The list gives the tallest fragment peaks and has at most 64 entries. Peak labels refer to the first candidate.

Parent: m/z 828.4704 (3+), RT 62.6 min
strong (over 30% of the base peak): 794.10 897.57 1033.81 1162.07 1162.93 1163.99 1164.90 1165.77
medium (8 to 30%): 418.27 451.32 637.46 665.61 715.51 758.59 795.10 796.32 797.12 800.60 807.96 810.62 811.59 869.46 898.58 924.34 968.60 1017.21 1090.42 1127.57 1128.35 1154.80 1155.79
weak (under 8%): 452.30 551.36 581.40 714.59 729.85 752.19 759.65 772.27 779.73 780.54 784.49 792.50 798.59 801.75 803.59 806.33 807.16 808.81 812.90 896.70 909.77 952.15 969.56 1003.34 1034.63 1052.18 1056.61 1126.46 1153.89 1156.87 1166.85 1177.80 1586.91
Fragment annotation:
451.32  y1 +K[TMTpro]
637.46  y2 +W
800.60  y3 +Y
897.57  y4 +P
665.61  y5++ +K[TMTpro]
729.85  y6++ +E
758.59  y7++ +G
807.96  y8++ +V
952.15  y10++ +C[Carbamidomethyl]Q
1033.81  y11++ +Y
418.27  b1 +[TMTpro]-I
581.40  b2 +Y
869.46  b4 +C[Carbamidomethyl]Q
968.60  b5 +V
1586.91  b8 +GEK[TMTpro]
794.10  b8++
924.34  b10++ +PY
1017.21  b11++ +W
452.30  y1 isotope
801.75  y3 isotope
898.58  y4 isotope
969.56  b5 isotope
Proposed peptide: [TMTpro]-IYC[Carbamidomethyl]QVGEK[TMTpro]PYWK[TMTpro], probability 99%
Mods: a TMTpro tag on the N-terminus, carbamidomethylation on C3, a TMTpro tag on K8 and a TMTpro tag on K12
Share of listed intensity explained: 42%
Bond coverage: 10 of 11
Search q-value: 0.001
Protein's organism: Homo sapiens
Precursor neutral mass: 2482.389 Da
Peptide ends: one end was not made by the enzyme
Stretches of unproven order: C3-Q4

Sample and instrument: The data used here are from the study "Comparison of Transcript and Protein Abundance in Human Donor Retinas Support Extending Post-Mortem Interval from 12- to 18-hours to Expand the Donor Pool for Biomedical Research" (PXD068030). The sample comes from Homo sapiens. Sample details: material: retina (macular punch inferior to fovea); mixed in multiplex: post-mortem interval 12 h and 18 h, 7 donors; fraction: high pH fraction 40% acetonitrile. The peptides come from proteins digested with trypsin. The instrument in this experiment was Orbitrap Eclipse; ions were fragmented by CID. Fragment tolerance: 0.5 m/z.